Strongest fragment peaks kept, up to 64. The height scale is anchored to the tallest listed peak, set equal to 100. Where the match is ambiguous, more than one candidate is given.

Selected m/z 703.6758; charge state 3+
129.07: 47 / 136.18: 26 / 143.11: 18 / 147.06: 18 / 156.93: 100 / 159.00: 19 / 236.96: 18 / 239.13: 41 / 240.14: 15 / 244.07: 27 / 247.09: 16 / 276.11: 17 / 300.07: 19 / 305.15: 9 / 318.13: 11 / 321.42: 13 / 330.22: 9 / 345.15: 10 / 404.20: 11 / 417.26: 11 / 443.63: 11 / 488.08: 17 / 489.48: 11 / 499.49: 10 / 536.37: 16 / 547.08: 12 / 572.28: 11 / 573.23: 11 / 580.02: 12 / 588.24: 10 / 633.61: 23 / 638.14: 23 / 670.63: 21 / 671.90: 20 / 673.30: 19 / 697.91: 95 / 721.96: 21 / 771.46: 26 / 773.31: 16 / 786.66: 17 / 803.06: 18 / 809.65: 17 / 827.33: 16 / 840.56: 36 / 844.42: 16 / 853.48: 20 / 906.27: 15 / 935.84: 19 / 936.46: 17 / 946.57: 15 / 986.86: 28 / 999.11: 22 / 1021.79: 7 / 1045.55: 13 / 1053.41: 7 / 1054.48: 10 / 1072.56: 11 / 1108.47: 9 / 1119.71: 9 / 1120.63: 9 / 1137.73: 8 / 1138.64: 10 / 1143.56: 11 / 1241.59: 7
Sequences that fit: {"HTFEEAEKGFDETLAKEK": "high, 99%"}
Formula: C93H141N23O33
Error: -0.3 ppm
Bond coverage: 9 of 17
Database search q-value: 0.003
From protein: Serine/threonine-protein kinase mTOR (Mtor, Q9JLN9)
Residues: 236-253
Taxon: Mus musculus
Neutral mass: 2108.006 Da
Stretches of unproven order: F3-E5, A6-E7, G9-T13, L14-A15
Fragment assignments: 129.07 y1-H2O | 147.06 y1 | 239.13 b2 | 276.11 y2 | 404.20 y3 | 489.48 y13+++ | 588.24 y5 | 633.61 y11++ | 844.42 b7 | 853.48 b15++ or y15-H2O++ | 935.84 y16++ | 986.86 y17++ | 1137.73 y10

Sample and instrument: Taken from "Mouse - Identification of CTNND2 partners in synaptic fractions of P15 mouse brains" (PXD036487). The analysed material came from Mus musculus. Conditions of this sample: strain: Swiss; material: brain synaptic membrane fraction; time: postnatal day 15. Digestion protease: trypsin. Instrument = Orbitrap Fusion; fragmentation = HCD. Fragment tolerance: 0.5 m/z.